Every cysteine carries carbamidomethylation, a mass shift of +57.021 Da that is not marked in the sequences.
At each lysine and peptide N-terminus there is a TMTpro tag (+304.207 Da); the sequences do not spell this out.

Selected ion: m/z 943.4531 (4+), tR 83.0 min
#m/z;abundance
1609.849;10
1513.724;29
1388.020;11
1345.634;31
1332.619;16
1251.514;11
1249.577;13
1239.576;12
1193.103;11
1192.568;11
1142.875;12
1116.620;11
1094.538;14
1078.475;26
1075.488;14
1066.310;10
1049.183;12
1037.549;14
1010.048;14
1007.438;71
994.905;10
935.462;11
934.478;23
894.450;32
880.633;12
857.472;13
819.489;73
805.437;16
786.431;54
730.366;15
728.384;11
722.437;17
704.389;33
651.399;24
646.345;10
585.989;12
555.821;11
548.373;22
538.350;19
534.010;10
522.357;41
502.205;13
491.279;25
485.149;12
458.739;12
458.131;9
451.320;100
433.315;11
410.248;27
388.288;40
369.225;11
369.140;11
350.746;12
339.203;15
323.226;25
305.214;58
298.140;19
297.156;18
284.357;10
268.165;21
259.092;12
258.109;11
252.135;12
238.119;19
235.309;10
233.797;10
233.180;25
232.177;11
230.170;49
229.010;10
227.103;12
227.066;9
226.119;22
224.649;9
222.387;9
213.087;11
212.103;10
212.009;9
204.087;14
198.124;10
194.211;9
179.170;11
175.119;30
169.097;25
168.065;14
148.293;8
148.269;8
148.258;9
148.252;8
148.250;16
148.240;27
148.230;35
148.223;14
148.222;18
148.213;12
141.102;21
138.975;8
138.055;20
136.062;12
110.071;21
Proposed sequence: AEGAATEEEGT[Phospho]PKES[Phospho]EPQAAAEPAEAK [90%]
PTMs: phosphorylation on T11 and phosphorylation on S15
Backbone bonds with an ion: 10 of 26
Source protein: Brain acid soluble protein 1 (BASP1, P80723)
Protein positions: 26-52
Taxon: Homo sapiens
Residues whose order the peaks leave open: A1-A5, T11-E22
Explained peaks: 451.320 [y1], 522.357 [y2], 651.399 [y3], 722.437 [y4], 819.489 [y5], 410.248 [y5++], 704.389 [b5], 805.437 [b6], 934.478 [b7], 1192.568 [b9], 1249.577 [b10], 1345.634 [y19-H2O++], 1332.619 [b11-H3PO4], 258.109 [internal EGA], 297.156 [internal PQA], 298.140 [internal AEP], 305.214 [cleaved tag]

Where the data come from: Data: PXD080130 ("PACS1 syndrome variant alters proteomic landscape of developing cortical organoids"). Sample origin: Homo sapiens. Digest: trypsin. Run on Orbitrap Fusion Lumos, fragmented with HCD.